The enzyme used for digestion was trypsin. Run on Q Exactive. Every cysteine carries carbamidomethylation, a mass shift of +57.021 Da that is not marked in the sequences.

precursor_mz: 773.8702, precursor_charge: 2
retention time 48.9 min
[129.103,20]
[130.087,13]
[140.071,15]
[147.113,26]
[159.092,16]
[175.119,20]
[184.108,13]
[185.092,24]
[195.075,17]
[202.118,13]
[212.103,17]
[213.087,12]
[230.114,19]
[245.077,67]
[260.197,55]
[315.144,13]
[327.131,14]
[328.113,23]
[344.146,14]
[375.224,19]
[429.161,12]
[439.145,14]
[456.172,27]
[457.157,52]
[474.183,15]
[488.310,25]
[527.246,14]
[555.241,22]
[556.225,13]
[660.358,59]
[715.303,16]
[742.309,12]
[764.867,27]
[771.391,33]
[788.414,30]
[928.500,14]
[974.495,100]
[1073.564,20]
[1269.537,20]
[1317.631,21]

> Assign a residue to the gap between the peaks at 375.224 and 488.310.
A gap of 113.086 fits leucine or isoleucine (L/I), residue mass 113.084.

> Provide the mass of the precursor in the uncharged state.
It comes to 1545.726 Da, via (m/z − 1.00728) × 2.

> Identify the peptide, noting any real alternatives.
{"QTDEVWQGDLDLK": 0.99}

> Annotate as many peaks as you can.
129.103 (y1-H2O), 130.087 (y1-NH3), 147.113 (y1), 159.092 (imm(W)), 202.118 (a2), 212.103 (b2-H2O), 213.087 (b2-NH3), 230.114 (b2), 245.077 (int(DE)), 260.197 (y2), 315.144 (int(WQ)), 327.131 (b3-H2O), 328.113 (b3-NH3), 344.146 (int(DEV)), 375.224 (y3), 456.172 (b4-H2O), 457.157 (b4-NH3), 474.183 (b4), 488.310 (y4), 555.241 (b5-H2O), 556.225 (b5-NH3), 660.358 (y6), 742.309 (b6-NH3), 764.867 (p-H2O++), 771.391 (y7-NH3), 788.414 (y7), 974.495 (y8), 1073.564 (y9), 1269.537 (b11-H2O), 1317.631 (y11)

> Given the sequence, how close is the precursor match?
Compared with the calculated m/z (773.8728), the error amounts to -3.4 ppm.

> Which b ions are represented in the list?
b2 and b4.

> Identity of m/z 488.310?
The peak at m/z 488.310 is y4: the last 4 residues (LDLK), charge 1+.